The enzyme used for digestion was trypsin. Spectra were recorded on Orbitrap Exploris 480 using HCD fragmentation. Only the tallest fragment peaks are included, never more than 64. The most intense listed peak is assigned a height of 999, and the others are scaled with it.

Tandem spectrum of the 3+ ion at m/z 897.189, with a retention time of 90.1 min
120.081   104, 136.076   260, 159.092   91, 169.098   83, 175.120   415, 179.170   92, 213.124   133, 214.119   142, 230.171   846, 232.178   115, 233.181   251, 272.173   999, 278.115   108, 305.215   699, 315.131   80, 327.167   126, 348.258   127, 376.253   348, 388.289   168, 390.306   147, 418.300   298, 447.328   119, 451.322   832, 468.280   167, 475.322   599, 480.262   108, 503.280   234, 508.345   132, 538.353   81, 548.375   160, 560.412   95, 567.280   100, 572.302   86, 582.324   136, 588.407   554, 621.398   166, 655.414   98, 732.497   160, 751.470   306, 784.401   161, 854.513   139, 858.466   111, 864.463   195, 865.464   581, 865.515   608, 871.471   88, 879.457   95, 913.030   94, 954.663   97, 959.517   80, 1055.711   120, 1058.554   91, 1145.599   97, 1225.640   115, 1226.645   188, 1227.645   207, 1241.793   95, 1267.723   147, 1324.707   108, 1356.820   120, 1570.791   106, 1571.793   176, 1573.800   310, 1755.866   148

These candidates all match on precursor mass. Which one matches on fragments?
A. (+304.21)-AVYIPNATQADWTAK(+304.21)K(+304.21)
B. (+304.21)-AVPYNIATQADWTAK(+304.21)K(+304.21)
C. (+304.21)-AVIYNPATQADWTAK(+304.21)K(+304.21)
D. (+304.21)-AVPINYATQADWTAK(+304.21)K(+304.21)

C
Matches among the b and y ions: 9 for A, 8 for B, 12 for C and 8 for D.

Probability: 0.99
Peak annotations: 451.322 -> y1, 954.663 -> y3, 1055.711 -> y4, 1241.793 -> y5, 621.398 -> y5 2+, 1356.820 -> y6, 913.030 -> y11 2+, 376.253 -> b1, 475.322 -> b2, 588.407 -> b3, 751.470 -> b4, 865.515 -> b5, 348.258 -> a1, 447.328 -> a2, 560.412 -> a3, 315.131 -> QAD internal, 136.076 -> immonium Y, 159.092 -> immonium W, 305.215 -> tag ion